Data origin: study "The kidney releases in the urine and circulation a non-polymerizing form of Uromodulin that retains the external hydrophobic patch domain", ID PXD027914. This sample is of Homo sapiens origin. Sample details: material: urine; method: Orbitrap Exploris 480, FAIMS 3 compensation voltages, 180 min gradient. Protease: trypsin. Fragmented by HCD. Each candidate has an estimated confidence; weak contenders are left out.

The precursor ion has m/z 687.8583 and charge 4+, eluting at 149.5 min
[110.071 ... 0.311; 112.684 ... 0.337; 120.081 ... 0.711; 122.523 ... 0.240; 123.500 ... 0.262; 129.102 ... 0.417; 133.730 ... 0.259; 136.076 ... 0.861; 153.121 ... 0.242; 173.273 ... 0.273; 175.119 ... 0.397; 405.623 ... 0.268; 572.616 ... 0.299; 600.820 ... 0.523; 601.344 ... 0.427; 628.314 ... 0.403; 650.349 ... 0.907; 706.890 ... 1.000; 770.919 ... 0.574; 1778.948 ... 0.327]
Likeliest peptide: SATLMVYEDVVQIVSGFQGARPQPR (tentative)
Labelled peaks: 120.081 immonium F, 136.076 immonium Y, 175.119 y1, 600.820 y11 2+, 650.349 y12 2+, 706.890 y13 2+, 770.919 y14 2+